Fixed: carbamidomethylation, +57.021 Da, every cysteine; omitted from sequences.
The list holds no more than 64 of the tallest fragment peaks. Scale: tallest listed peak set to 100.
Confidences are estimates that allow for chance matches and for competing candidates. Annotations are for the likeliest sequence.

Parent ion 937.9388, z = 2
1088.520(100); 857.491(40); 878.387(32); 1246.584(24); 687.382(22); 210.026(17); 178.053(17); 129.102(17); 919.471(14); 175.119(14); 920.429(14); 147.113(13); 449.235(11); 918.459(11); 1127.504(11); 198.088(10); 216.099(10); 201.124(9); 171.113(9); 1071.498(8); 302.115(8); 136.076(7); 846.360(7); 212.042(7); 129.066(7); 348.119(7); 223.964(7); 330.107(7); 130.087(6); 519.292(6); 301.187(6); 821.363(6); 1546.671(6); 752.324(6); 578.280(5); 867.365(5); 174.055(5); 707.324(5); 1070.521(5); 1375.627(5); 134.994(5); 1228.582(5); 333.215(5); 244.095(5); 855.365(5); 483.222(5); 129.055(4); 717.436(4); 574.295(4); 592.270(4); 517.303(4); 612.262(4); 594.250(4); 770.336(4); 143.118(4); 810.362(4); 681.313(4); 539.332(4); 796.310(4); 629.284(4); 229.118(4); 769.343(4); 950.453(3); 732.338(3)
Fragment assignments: 147.113 -> y1, 449.235 -> y4, 578.280 -> y5, 707.324 -> y6, 821.363 -> y7, 878.387 -> y8, 1088.520 -> y10, 1246.584 -> y12, 1375.627 -> y13, 1546.671 -> y15, 216.099 -> b3, 629.284 -> b7, 129.102 -> y1-H2O, 130.087 -> y1-NH3, 1070.521 -> y10-H2O, 1071.498 -> y10-NH3, 1228.582 -> y12-H2O, 198.088 -> b3-H2O, 483.222 -> b6-NH3, 612.262 -> b7-NH3, 769.343 -> b9-H2O, 770.336 -> b9-NH3, 143.118 -> internal GL-CO, 171.113 -> internal GL, 244.095 -> internal NE
Best hit: ASGLGNEGTPIGNEESTNK
Match confidence: high, 99%
Modifications: none | Chemical formula: C75H123N23O33 | Calculated mass: 1873.8654 Da | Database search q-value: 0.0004 | Organism: Saccharomyces cerevisiae

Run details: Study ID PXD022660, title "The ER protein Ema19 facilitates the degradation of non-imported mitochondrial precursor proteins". Organisms in this study: Chlamydomonas reinhardtii and Saccharomyces cerevisiae. Recorded for this sample: material: cell lysate; medium: full medium with 2% glucose; extract: GFP-Trap co-immunoprecipitation, on-bead tryptic digest. Peptides were produced with trypsin as the protease. Analysis was carried out on Q Exactive HF. Fragment peaks have been charge-reduced to 1+ wherever their charge could be determined.